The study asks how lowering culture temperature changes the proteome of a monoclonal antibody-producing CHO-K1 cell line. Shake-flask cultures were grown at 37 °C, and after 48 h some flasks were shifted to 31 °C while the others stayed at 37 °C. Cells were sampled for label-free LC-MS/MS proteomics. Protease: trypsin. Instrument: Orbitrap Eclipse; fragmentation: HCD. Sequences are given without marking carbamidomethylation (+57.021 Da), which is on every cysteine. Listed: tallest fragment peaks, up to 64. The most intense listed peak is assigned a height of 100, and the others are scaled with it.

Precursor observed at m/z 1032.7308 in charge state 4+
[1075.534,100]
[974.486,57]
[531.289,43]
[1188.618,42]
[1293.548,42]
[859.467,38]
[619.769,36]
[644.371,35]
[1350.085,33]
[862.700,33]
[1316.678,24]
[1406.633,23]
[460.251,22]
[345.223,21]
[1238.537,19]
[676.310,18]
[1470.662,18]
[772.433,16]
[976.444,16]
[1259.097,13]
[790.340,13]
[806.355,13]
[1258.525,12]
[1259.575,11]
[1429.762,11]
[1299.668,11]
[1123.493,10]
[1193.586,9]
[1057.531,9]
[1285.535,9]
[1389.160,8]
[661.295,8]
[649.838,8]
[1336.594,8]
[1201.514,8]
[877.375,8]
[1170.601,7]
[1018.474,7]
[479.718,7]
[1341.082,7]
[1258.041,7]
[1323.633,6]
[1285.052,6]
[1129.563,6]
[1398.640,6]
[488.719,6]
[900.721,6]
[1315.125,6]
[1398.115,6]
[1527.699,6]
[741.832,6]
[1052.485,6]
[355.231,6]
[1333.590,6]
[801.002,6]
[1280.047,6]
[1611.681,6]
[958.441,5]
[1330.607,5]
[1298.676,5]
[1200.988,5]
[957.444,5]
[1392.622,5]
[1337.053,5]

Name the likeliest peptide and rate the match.
CTDKGVESVFDIMEMEDEERNALLQLTDSQIADVAR
Confidence: 99%

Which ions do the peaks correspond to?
{"345.22": "y3", "460.25": "y4", "531.29": "y5", "644.37": "y6", "772.43": "y7", "859.47": "y8", "974.49": "y9", "1075.53": "y10", "1188.62": "y11", "1316.68": "y12", "1429.76": "y13", "1193.59": "y21^2", "1259.10": "y22^2", "1323.63": "y23^2", "1389.16": "y24^2", "661.30": "b6", "790.34": "b7", "877.38": "b8", "976.44": "b9", "488.72": "b9^2", "1123.49": "b10", "1238.54": "b11", "619.77": "b11^2", "676.31": "b12^2", "741.83": "b13^2", "1611.68": "b14", "806.36": "b14^2", "1200.99": "b20^2", "801.00": "b20^3", "1258.04": "b21^2", "1293.55": "b22^2", "862.70": "b22^3", "1350.09": "b23^2", "1406.63": "b24^2", "1470.66": "b25^2", "1018.47": "b26^3", "1057.53": "y10-18", "1170.60": "y11-18", "1298.68": "y12-18", "1299.67": "y12-17", "649.84": "y12-18^2", "1315.13": "y23-17^2", "958.44": "b9-18", "479.72": "b9-18^2", "1333.59": "b12-18", "1285.05": "b22-17^2", "1341.08": "b23-18^2", "1398.12": "b24-17^2", "355.23": "internal LLQ"}

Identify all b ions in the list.
b6, b7, b8, b9, b10, b11, b12, b13, b14, b20, b21, b22, b23, b24, b25 and b26.

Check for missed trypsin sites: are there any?
missed=2; after K4 and R20.

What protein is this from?
U5 small nuclear ribonucleoprotein 200 kDa helicase (Snrnp200, A0A8C2MZ99), residues 1975 to 2010.

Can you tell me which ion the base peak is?
The ion y10 accounts for m/z 1075.534: the last 10 residues (TDSQIADVAR), charge 1+.